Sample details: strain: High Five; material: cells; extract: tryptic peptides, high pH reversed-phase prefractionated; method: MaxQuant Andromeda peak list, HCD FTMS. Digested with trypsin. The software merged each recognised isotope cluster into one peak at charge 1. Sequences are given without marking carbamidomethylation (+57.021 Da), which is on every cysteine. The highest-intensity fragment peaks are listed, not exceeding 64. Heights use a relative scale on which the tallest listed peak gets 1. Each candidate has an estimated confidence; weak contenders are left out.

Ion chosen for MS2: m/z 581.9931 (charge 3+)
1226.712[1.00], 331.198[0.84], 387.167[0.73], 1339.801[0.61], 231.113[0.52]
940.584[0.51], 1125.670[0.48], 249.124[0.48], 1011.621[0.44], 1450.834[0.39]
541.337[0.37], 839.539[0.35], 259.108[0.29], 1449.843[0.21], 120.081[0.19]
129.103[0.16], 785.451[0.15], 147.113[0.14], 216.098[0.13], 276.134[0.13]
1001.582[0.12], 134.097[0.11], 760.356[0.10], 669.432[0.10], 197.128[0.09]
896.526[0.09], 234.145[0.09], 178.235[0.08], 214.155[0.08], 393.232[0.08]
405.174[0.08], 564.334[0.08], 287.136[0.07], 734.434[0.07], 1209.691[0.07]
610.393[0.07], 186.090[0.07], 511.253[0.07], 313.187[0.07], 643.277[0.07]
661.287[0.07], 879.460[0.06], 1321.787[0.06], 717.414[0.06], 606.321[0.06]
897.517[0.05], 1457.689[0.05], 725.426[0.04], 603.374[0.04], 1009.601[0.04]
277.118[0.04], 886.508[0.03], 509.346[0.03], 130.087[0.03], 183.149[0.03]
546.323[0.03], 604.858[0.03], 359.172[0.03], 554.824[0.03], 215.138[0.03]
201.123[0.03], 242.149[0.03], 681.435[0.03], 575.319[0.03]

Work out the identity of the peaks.
147.113 y1 +K
234.145 y2 +S
331.198 y3 +P
541.337 y5 +PI
669.432 y6 +K
839.539 y8 +GL
940.584 y9 +T
1011.621 y10 +A
1125.670 y11 +N
1226.712 y12 +T
1339.801 y13 +L
734.434 y14(2+) +Q
277.118 b2 +EF
405.174 b3 +Q
129.103 y1-H2O
130.087 y1-NH3
313.187 y3-H2O
554.824 y11-NH3(2+)
1209.691 y12-NH3
604.858 y12-H2O(2+)
1321.787 y13-H2O
1449.843 y14-H2O
1450.834 y14-NH3
725.426 y14-H2O(2+)
259.108 b2-H2O
387.167 b3-H2O
249.124 a2
186.090 internal NA
197.128 internal LT-H2O
214.155 internal QL-CO
215.138 internal LT
216.098 internal TN
242.149 internal QL
276.134 internal FQ
287.136 internal TNA
120.081 Imm-F

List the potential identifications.
EFQLTNATGLKPIPSK
Est. probability: 99%
Alternative assignments: none close

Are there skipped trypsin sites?
No, none.

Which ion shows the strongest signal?
m/z 1226.712, ion y12, the last 12 residues (TNATGLKPIPSK), charge 1+.

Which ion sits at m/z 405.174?
Ion: b3. m/z: 405.174. Corresponds to the first 3 residues (EFQ), charge 1+.

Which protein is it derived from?
Nucleolar protein 6 (LOC113493779, A0A7E5VH03, Trichoplusia ni), residues 1069 to 1084.